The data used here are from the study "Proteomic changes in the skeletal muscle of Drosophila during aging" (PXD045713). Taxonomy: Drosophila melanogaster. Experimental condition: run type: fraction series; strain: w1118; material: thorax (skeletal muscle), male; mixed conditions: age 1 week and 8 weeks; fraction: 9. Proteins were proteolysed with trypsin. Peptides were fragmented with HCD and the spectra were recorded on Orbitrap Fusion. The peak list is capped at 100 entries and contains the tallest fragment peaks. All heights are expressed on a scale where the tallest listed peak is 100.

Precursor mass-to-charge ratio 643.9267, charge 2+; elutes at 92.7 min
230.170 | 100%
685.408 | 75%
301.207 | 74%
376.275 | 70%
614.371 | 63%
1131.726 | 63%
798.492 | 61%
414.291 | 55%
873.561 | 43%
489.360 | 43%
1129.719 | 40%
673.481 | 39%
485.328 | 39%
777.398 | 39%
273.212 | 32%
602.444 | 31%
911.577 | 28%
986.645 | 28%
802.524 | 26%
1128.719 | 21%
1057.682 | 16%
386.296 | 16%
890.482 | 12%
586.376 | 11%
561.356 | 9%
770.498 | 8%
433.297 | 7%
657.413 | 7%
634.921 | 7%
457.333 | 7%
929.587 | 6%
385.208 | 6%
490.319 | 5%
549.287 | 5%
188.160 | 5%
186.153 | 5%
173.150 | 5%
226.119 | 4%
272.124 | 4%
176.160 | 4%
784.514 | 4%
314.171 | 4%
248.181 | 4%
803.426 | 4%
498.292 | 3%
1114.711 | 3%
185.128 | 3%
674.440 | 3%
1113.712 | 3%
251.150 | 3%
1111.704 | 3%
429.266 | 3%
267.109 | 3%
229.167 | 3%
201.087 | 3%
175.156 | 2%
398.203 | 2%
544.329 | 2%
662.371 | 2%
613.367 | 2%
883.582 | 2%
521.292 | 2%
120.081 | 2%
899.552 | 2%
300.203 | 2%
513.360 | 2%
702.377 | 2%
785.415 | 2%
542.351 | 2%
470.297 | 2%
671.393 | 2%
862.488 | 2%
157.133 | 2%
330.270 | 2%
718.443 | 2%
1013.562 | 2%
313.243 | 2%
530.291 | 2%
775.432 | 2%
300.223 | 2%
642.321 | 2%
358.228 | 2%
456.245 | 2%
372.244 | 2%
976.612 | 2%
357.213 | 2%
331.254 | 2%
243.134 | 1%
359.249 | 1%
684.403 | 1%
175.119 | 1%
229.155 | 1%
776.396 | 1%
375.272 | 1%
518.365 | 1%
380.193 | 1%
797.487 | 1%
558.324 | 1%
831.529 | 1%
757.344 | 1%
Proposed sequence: [TMT6plex]-ALAEALLK[TMT6plex] (0.99)
Chemical formula: C54[13C]8H109N11[15N]2O15 | Calculated monoisotopic mass: 1285.8375 Da | Precursor mass error: +1.0 ppm | Explained intensity: 72% | Bonds covered: 7 of 7 | Protein match: ATP-dependent zinc metalloprotease YME1L (YME1L, F3YDF1) | Protein positions: 715-722 | Stretches of unproven order: none
Peak identities: 157.133 -> LA-CO internal; 185.128 -> LA internal; 201.087 -> AE internal; 230.170 -> tag ion; 272.124 -> AEA internal; 273.212 -> a1; 301.207 -> b1; 314.171 -> LAE internal; 359.249 -> y1-NH3; 376.275 -> y1; 385.208 -> LAEA internal; 386.296 -> a2; 414.291 -> b2; 457.333 -> a3; 485.328 -> b3; 489.360 -> y2; 586.376 -> a4; 602.444 -> y3; 614.371 -> b4; 634.921 -> precursor-H2O²⁺; 657.413 -> a5; 673.481 -> y4; 685.408 -> b5; 770.498 -> a6; 784.514 -> y5-H2O; 798.492 -> b6; 802.524 -> y5; 873.561 -> y6; 883.582 -> a7; 911.577 -> b7; 986.645 -> y7